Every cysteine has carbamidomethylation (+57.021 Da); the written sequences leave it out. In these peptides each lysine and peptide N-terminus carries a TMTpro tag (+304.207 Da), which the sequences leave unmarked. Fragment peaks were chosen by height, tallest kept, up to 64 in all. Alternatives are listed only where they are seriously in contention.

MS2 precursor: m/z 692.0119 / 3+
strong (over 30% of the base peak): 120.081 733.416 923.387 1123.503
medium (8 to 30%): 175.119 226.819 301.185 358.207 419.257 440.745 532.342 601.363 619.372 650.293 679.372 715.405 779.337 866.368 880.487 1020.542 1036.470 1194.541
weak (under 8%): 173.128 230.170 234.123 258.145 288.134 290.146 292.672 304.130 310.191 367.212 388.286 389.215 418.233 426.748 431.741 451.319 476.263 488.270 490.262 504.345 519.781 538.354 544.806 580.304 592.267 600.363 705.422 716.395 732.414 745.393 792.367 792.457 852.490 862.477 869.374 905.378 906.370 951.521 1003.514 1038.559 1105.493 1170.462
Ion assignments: 120.081 (imm F) | 175.119 (y1) | 258.145 (internal SLG) | 290.146 (y2) | 389.215 (y3) | 419.257 (b1) | 490.262 (y4) | 504.345 (a2) | 532.342 (b2) | 601.363 (b3-H2O) | 619.372 (b3) | 650.293 (y5) | 705.422 (a4) | 715.405 (b4-H2O) | 716.395 (b4-NH3) | 733.416 (b4) | 779.337 (y6) | 852.490 (a5) | 862.477 (b5-H2O) | 866.368 (y7) | 880.487 (b5) | 905.378 (y8-H2O) | 906.370 (y8-NH3) | 923.387 (y8) | 951.521 (b6) | 1020.542 (b7-H2O) | 1036.470 (y9) | 1038.559 (b7) | 1105.493 (y10-H2O) | 1123.503 (y10) | 1194.541 (y11)
First choice: NLSNFASLGSECTVDR
Estimated probability: 99%
Modified residues: only the fixed ones | Share of listed intensity explained: 75% | Bonds covered: 15 of 15 | Precursor neutral mass: 2073.014 Da

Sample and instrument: Enzyme used for proteolysis: trypsin. Measured on Orbitrap Fusion Lumos.